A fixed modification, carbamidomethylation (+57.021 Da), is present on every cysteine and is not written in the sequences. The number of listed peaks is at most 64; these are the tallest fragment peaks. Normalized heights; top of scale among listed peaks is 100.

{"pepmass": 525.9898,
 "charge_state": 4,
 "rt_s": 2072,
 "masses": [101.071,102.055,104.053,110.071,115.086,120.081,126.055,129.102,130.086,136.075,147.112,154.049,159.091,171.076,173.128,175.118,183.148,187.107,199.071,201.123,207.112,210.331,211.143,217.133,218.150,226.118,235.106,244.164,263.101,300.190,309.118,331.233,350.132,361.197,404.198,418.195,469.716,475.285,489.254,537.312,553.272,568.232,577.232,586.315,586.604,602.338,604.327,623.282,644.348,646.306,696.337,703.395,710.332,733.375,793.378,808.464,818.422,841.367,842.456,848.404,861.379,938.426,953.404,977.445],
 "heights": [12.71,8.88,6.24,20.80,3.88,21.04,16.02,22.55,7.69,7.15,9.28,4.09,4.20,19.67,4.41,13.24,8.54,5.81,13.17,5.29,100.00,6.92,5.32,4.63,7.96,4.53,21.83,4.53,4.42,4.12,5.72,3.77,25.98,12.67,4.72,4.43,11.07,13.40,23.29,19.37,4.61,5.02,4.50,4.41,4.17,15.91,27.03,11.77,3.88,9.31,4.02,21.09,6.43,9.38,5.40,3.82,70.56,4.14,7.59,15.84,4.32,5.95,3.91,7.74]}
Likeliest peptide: ESQDNHVADKEDMLQWR (prob. 0.99)
Modifications: none | Theoretical neutral mass: 2099.9331 Da | Bond coverage: 9 of 16 | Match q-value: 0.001 | Precursor neutral mass: 2099.930 Da | Order not fixed by the main ion series: E1-V7, A8-D9
What each peak is: 489.254 y3 | 110.071 immonium H | 602.338 y4 | 848.404 y6 | 175.118 y1 | 199.071 b2-H2O | 101.071 immonium Q | 361.197 y2 | 733.375 y5 | 646.306 y10++ | 102.055 a1 | 977.445 y7 | 104.053 immonium M | 553.272 y8++ | 159.091 immonium W

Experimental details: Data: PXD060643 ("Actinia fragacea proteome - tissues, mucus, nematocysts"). Sample species: Actinia fragacea. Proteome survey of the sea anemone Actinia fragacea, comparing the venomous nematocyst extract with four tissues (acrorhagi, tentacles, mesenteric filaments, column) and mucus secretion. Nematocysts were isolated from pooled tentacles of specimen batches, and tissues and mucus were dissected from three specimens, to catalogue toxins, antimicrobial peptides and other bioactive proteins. Conditions of this sample: extract: SDT buffer protein extract, trypsin digest. The sample was digested using trypsin. The instrument in this experiment was Q Exactive HF; ions were fragmented by HCD.